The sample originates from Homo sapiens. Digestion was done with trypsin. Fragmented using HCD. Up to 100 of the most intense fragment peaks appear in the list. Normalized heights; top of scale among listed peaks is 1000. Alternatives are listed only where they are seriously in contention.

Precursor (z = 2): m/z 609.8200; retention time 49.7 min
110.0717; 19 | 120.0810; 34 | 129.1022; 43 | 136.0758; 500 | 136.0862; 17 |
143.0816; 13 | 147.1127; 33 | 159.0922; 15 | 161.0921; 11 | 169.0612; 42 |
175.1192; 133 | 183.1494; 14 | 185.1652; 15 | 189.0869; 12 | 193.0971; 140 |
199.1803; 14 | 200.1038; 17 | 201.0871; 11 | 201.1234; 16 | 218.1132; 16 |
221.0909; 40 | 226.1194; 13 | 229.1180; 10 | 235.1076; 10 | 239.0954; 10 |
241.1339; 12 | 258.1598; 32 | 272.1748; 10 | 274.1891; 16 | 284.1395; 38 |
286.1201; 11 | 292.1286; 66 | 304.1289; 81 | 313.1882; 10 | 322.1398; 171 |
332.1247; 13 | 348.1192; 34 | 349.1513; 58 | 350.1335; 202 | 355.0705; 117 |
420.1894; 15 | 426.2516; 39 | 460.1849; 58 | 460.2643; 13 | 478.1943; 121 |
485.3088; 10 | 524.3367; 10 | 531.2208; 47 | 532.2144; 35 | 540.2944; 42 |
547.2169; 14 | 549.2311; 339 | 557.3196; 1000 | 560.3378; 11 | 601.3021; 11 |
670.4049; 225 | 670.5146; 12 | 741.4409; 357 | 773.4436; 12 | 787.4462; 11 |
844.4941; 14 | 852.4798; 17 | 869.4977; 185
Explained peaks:
y4+: 557.32
immonium Y: 136.08
y6+: 741.44
b5+: 549.23
y5+: 670.40
b3+: 350.13
y7+: 869.50
a3+: 322.14
internal-GY-CO: 193.10
y1+: 175.12
b4+: 478.19
internal-YQ: 292.13
b4-H2O+: 460.18
internal-GYQ: 349.15
b5-H2O+: 531.22
y4-NH3+: 540.29
b2-H2O+: 169.06
internal-GY: 221.09
internal-PW: 284.14
y7-NH3+: 852.48
internal-QA: 200.10
y2+: 274.19
internal-GYQA: 420.19
immonium W: 159.09
b3-H2O+: 332.12
y3+: 460.26
precursor-NH3++: 601.30
internal-QAL: 313.19
Interpretation: (ac)-SGYQALPWVR (90%)
Modifications: acetylation on the N-terminus
Matched intensity: 83%
Cleavages seen: 7 of 9
Stretches of unproven order: S1-Y3